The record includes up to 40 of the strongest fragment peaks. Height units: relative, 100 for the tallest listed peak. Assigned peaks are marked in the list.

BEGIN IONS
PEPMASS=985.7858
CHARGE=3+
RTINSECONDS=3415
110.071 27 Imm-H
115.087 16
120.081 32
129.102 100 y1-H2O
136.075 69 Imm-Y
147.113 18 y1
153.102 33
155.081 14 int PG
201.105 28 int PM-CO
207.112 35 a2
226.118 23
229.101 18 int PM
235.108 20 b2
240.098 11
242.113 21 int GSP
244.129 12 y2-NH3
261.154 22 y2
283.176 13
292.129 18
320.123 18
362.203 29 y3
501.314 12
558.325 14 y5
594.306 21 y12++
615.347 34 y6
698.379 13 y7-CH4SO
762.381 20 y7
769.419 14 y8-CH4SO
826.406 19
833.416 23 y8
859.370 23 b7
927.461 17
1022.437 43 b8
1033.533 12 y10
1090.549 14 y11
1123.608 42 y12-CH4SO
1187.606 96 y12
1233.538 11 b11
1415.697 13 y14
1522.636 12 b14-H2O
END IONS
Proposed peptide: AYEQVMHYPGGYGSPMPGSLAM[+15.9949]GPVTNK (confidence 0.99)
PTMs: oxidation on M22 | Bonds covered: 15 of 27 | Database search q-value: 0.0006 | Source protein: Hepatocyte nuclear factor 3-beta (Foxa2, P35583) | Residues: 405-432 | Taxon: Mus musculus | Observed mass: 2954.336 Da | Order not shown by the fragments: A1-Y2, E3-H7, P9-G11, Y12-S14, P15-M16, S19-L20, P24-V25

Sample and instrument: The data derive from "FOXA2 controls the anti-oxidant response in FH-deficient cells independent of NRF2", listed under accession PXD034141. Sample organism: Mus musculus. Recorded for this sample: strain: Fh1fl/fl cell line; material: cells; genotype: wild type (Fh1 floxed); time: 48 hours culture; extract: RIME immunoprecipitation, on-bead tryptic digest. Peptides were produced with trypsin as the protease. Fragmentation: HCD; instrument: Q Exactive HF.